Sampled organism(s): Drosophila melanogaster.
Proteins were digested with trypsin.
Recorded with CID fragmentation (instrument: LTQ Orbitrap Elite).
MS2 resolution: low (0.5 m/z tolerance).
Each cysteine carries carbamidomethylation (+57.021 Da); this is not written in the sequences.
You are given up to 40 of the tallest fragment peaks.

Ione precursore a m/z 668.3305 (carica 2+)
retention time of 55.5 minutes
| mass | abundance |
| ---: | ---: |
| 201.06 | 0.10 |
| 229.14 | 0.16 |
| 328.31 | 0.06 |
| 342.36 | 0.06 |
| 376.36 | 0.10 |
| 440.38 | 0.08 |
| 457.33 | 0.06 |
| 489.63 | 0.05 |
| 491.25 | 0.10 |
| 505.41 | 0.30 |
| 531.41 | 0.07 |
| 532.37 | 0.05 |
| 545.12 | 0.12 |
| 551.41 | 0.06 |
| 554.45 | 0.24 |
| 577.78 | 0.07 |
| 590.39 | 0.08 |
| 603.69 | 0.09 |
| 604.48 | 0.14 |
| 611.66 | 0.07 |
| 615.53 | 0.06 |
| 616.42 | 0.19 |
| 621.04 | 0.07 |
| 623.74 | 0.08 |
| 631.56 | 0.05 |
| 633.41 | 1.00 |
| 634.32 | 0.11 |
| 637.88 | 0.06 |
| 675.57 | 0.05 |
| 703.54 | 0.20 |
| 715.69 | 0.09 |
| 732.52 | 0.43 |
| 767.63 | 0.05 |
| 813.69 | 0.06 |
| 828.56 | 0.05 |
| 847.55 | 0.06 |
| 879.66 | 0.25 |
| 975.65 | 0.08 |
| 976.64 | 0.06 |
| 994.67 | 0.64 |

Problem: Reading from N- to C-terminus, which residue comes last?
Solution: Arginine [R].

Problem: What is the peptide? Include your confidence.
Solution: DLIDFVQENSR, high, 99%

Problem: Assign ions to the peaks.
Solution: y3 at 376.36; y4 at 505.41; y5 at 633.41; y6 at 732.52; y7 at 879.66; y8 at 994.67; y9²⁺ at 554.45; b2 at 229.14; b3 at 342.36; b4 at 457.33; b5 at 604.48; b6 at 703.54; y5-H2O at 615.53; y5-NH3 at 616.42; b7-H2O at 813.69; a6 at 675.57; y7²⁺ or b4-NH3 at 440.38; y5+i at 634.32

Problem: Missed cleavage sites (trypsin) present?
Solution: Zero.